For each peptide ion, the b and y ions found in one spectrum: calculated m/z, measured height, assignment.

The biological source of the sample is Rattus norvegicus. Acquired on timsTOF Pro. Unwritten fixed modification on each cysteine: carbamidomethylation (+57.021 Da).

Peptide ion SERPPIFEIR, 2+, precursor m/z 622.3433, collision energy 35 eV
288.203; 77 "y2"
373.183; 89 "b3"
470.236; 91 "b4"
564.314; 27 "y4"
677.398; 47 "y5"
680.373; 93 "b6"
774.451; 33 "y6"
827.441; 23 "b7"
871.504; 100 "y7"
956.484; 72 "b8"
1027.605; 57 "y8"
1069.568; 78 "b9"

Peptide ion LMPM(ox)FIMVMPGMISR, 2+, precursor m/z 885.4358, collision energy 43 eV
342.185; 48 "b3"
563.297; 36 "y5"
636.288; 100 "b5"
660.350; 49 "y6"
791.390; 24 "y7"
890.459; 51 "y8"
979.481; 26 "b8"
1021.499; 26 "y9"
1110.522; 74 "b9"
1134.583; 38 "y10"
1281.652; 33 "y11"
1428.687; 15 "y12"

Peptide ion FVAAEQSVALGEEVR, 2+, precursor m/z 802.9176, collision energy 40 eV
247.144; 73 "b2"
274.187; 12 "y2"
318.181; 57 "b3"
389.218; 85 "b4"
403.230; 80 "y3"
518.261; 60 "b5"
532.273; 70 "y4"
589.294; 71 "y5"
646.320; 79 "b6"
702.378; 100 "y6"
733.352; 48 "b7"
773.415; 88 "y7"
832.420; 67 "b8"
872.484; 87 "y8"
959.516; 13 "y9"
1087.574; 43 "y10"
1216.617; 49 "y11"
1287.654; 40 "y12"
1358.691; 43 "y13"

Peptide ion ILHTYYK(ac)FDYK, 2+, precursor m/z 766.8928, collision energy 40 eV
310.176; 55 "y2"
364.234; 100 "b3"
425.203; 84 "y3"
465.282; 54 "b4"
572.271; 58 "y4"
628.345; 35 "b5"
742.377; 49 "y5"
791.409; 14 "b6"
905.440; 48 "y6"
961.514; 18 "b7"
1068.504; 45 "y7"
1108.583; 31 "b8"
1169.551; 42 "y8"
1223.609; 21 "b9"
1306.610; 18 "y9"
1386.673; 22 "b10"
1419.694; 21 "y10"

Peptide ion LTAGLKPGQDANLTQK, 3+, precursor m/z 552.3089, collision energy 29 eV
343.198; 28 "b4"
489.303; 7 "y4"
603.346; 32 "y5"
674.383; 28 "y6"
685.375; 5 "y13++"
720.894; 32 "y14++"
771.418; 100 "y15++"
789.410; 26 "y7"
917.469; 16 "y8"
974.490; 8 "y9"
1071.543; 24 "y10"

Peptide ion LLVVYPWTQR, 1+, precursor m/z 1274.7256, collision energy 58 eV
326.244; 100 "b3"
404.225; 16 "y3"
425.312; 64 "b4"
685.428; 30 "b6"
687.357; 84 "y5"
871.508; 31 "b7"
1100.614; 41 "b9"

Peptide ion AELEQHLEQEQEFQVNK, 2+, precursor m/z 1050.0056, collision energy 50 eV
314.171; 100 "b3"
488.283; 49 "y4"
635.351; 46 "y5"
764.394; 45 "y6"
821.415; 61 "b7"
950.458; 88 "b8"
1021.495; 51 "y8"
1078.516; 28 "b9"
1391.680; 11 "y11"

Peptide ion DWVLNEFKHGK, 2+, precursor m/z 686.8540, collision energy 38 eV
302.114; 77 "b2"
341.193; 100 "y3"
401.182; 48 "b3"
514.266; 33 "b4"
616.357; 47 "y5"
745.399; 64 "y6"
757.352; 50 "b6"
859.442; 33 "y7"
904.420; 9 "b7"
972.526; 53 "y8"
1071.595; 38 "y9"

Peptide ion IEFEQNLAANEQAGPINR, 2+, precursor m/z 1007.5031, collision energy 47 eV
289.162; 91 "y2"
390.202; 66 "b3"
402.246; 73 "y3"
499.299; 78 "y4"
556.320; 97 "y5"
627.357; 58 "y6"
647.304; 53 "b5"
755.416; 54 "y7"
761.346; 39 "b6"
874.430; 26 "b7"
884.458; 69 "y8"
945.468; 100 "b8"
998.501; 97 "y9"
1016.505; 72 "b9"
1069.538; 67 "y10"
1140.576; 37 "y11"
1253.660; 36 "y12"
1367.703; 28 "y13"

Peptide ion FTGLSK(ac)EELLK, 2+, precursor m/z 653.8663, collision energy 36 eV
249.123; 54 "b2"
260.197; 14 "y2"
306.145; 54 "b3"
373.281; 42 "y3"
419.229; 15 "b4"
502.324; 37 "y4"
631.366; 41 "y5"
676.366; 35 "b6"
801.472; 79 "y6"
888.504; 100 "y7"
934.452; 14 "b8"
1001.588; 38 "y8"
1047.536; 35 "b9"
1058.609; 90 "y9"
1159.657; 33 "y10"